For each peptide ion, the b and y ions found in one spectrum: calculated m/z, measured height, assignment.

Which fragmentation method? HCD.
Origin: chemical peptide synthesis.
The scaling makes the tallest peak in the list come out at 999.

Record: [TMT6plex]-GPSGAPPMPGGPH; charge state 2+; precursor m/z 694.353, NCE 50
156.0768 999 y1
253.1295 360 y2
287.1917 320 b1
310.1510 170 y3
367.1725 210 y4
384.2444 30 b2
464.2252 260 y5
471.2765 220 b3
528.2979 919 b4
595.2657 10 y6
599.3350 929 b5
696.3878 80 b6
789.3712 10 y8
924.4811 10 b8

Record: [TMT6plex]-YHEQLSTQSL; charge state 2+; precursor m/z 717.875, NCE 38
132.1019 233 y1
219.1339 200 y2
347.1925 67 y3
393.2336 300 b1
450.7425 999 b5++
494.2585 333 b6++
530.2924 599 b2
535.2722 33 y5
544.7823 67 b7++
608.8116 67 b8++
659.3350 966 b3
787.3936 999 b4
900.4777 466 b5
987.5097 200 b6
1088.5574 67 b7

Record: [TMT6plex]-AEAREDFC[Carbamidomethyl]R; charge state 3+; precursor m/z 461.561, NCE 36
175.1190 539 y1
301.2073 240 b1
329.1977 150 b4++
335.1496 150 y2
393.7190 60 b5++
430.2499 679 b2
451.2325 999 b6++
477.2165 869 y7++
482.2180 669 y3
501.2870 190 b3
524.7667 160 b7++
541.7378 40 y8++
597.2449 270 y4
604.7820 130 b8++
726.2875 260 y5

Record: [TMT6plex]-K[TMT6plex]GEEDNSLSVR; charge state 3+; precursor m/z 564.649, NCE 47
175.1190 999 y1
274.1874 110 y2
294.2177 70 b1++
322.7284 60 b2++
361.2194 150 y3
387.2497 180 b3++
451.7710 130 b4++
474.3035 100 y4
509.2845 899 b5++
561.3355 100 y5
566.3060 500 b6++
587.4281 20 b1
609.8220 260 b7++
666.3640 20 b8++
675.3784 440 y6
759.4142 30 b10++
790.4053 80 y7
919.4479 60 y8
1048.4906 10 y9
1105.5120 80 y10
1131.6046 20 b6

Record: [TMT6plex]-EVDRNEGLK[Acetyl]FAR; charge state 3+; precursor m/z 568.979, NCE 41
175.1190 999 y1
246.1561 150 y2
282.1686 30 y4++
359.2128 380 b1
365.2083 180 b4++
367.2214 20 y6++
393.2245 390 y3
422.2297 100 b5++
458.2812 260 b2
486.7510 160 b6++
515.2618 190 b7++
563.3300 480 y4
566.8147 420 y9++
571.8038 250 b8++
573.3082 619 b3
624.3282 40 y10++
656.8566 470 b9++
673.8624 190 y11++
676.4141 150 y5
729.4092 50 b4
730.3907 150 b10++
733.4355 549 y6
862.4781 180 y7
976.5211 170 y8
1029.5162 30 b7
1142.6003 80 b8

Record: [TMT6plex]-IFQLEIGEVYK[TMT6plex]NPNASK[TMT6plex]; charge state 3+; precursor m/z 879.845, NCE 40
343.2543 749 b1
376.2757 300 y1
463.3078 310 y2
490.3227 400 b2
534.3448 230 y3
608.8743 80 y7++
618.3813 689 b3
648.3878 140 y4
690.4060 110 y8++
731.4653 340 b4
739.9402 80 y9++
745.4406 999 y5
804.4615 30 y10++
832.9722 110 y11++
859.4835 390 y6
860.5079 809 b5
889.5143 90 y12++
890.0265 150 b11++
947.0479 120 b12++
954.0356 50 y13++
973.5920 230 b6
995.5743 10 b13++
1010.5776 50 y14++
1030.6134 160 b7
1052.5958 40 b14++
1074.6069 30 y15++
1088.1144 10 b15++
1131.6304 90 b16++
1148.1411 70 y16++
1159.6560 300 b8
1216.7413 70 y7
1258.7245 140 b9
1379.8047 70 y8
1421.7878 60 b10
1478.8732 20 y9
1607.9158 10 y10
1664.9371 50 y11
1778.0212 20 y12
1779.0457 10 b11

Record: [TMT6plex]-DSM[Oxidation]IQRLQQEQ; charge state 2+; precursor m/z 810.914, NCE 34
147.0764 302 y1
276.1190 70 y2
345.1971 999 b1
404.1776 70 y3
432.2292 325 b2
488.7578 58 b6++
532.2361 35 y4
579.2646 174 b3
609.3291 81 b8++
673.3584 70 b9++
737.8797 186 b10++
801.4213 128 y6
820.4072 58 b5
929.4799 116 y7
1042.5640 128 y8
1276.6315 35 y10

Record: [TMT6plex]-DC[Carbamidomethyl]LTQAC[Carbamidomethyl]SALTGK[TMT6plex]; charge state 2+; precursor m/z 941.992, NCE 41
345.1971 919 b1
376.2757 480 y1
433.2972 569 y2
505.2278 999 b2
534.3448 500 y3
618.3119 480 b3
647.4290 200 y4
719.3596 370 b4
805.4981 120 y6
847.4181 390 b5
918.4553 190 b6
965.5287 90 y7
1036.5658 70 y8
1078.4858 80 b7
1164.6244 20 y9
1165.5179 80 b8
1236.5551 40 b9
1349.6390 20 b10

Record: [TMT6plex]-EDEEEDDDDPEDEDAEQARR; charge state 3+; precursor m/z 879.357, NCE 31
175.1190 30 y1
265.6615 30 y4++
359.2128 10 b1
365.7014 180 y6++
423.2148 30 y7++
474.2397 30 b2
487.7361 170 y8++
545.2496 40 y9++
603.2823 20 b3
658.2973 999 y11++
715.8107 110 y12++
730.3954 20 y6
732.3250 30 b4
773.3242 80 y13++
830.8377 60 y14++
861.3676 30 b5
888.3512 10 y15++
952.8725 10 y16++
976.3945 60 b6
1017.3937 10 y17++
1081.9150 20 y18++
1091.4214 60 b7
1139.4286 10 y19++
1206.4484 90 b8
1231.4755 30 b19++
1321.4753 420 b9
1662.5977 30 b12
1906.6671 10 b14

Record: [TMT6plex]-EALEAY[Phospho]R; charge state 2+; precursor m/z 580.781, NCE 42
175.1190 999 y1
359.2128 609 b1
418.1486 90 y2
430.2499 749 b2
489.1857 549 y3
543.3340 559 b3
618.2283 70 y4
672.3766 869 b4
731.3124 120 y5
743.4137 360 b5
802.3495 340 y6